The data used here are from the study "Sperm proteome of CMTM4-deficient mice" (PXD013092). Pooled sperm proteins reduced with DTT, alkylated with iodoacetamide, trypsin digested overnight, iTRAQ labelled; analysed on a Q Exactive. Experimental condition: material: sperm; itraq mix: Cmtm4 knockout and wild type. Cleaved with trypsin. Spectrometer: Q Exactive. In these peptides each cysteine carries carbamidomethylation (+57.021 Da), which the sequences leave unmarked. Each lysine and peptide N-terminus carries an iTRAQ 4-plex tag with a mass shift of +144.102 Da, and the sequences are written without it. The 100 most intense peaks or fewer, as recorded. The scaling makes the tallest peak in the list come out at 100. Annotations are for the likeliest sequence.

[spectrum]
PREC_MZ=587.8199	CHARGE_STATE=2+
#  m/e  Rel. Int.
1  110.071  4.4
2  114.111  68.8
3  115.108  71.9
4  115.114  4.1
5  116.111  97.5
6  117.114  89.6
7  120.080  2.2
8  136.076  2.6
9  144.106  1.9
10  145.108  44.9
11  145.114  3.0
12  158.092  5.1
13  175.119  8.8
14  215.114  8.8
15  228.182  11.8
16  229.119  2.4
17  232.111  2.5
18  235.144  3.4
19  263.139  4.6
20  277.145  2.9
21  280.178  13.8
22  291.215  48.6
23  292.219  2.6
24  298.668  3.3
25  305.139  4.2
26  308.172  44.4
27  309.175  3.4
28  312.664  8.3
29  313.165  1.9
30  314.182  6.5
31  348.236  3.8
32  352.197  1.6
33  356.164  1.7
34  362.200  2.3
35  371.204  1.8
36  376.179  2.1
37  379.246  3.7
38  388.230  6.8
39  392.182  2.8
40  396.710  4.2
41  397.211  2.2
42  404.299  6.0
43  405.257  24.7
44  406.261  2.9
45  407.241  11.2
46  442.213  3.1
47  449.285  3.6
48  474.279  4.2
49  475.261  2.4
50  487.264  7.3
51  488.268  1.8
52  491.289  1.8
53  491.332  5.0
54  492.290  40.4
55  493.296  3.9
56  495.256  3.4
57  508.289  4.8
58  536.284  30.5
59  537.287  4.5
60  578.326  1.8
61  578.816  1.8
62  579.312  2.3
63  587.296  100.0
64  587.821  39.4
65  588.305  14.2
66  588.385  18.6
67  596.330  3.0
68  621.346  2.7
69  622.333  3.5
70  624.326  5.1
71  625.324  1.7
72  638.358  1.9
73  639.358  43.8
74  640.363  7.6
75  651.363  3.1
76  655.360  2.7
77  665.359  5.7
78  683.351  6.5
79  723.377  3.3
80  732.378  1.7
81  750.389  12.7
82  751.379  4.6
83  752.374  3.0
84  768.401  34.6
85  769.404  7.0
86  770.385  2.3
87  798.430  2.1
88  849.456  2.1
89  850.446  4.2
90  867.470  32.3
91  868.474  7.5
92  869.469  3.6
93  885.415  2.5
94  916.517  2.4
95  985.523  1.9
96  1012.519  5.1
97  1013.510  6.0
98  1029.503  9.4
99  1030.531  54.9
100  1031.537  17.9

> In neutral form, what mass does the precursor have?
Take the m/z, subtract 1.00728, multiply what remains by 2, and you get 1173.625 Da.

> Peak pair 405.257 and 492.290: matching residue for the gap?
Gap of 87.033 observed, consistent with residue mass 87.032 for serine (S).

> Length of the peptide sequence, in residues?
The peptide is 7 residues long.

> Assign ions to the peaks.
114.111 = reporter ion | 115.108 = reporter ion | 115.114 = reporter ion | 116.111 = reporter ion | 117.114 = reporter ion | 120.080 = immonium F | 136.076 = immonium Y | 145.108 = cleaved tag | 229.119 = int VE | 280.178 = a1 | 291.215 = y1 | 292.219 = y1 13C | 308.172 = b1 | 309.175 = b1 13C | 379.246 = a2 | 388.230 = y2-17 | 405.257 = y2 | 406.261 = y2 13C | 407.241 = b2 | 474.279 = y3-18 | 475.261 = y3-17 | 492.290 = y3 | 493.296 = y3 13C | 508.289 = a3 | 536.284 = b3 | 537.287 = b3 13C | 578.816 = precursor-18^2+ | 579.312 = precursor-17^2+ | 587.821 = precursor^2+ | 621.346 = y4-18 | 622.333 = y4-17 | 639.358 = y4 | 640.363 = y4 13C | 655.360 = a4 | 683.351 = b4 | 750.389 = y5-18 | 751.379 = y5-17 | 768.401 = y5 | 769.404 = y5 13C | 770.385 = b5 | 849.456 = y6-18 | 850.446 = y6-17 | 867.470 = y6 | 868.474 = y6 13C

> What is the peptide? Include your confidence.
YVEFSNK (prob. 0.99)

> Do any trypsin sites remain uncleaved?
No site was missed.

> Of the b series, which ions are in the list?
b1, b2, b3, b4 and b5.

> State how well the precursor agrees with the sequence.
m/z calculated: 587.8210. Resulting error: -1.8 ppm.

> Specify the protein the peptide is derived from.
Angiotensin-converting enzyme (Ace, P09470), residues 810 to 816.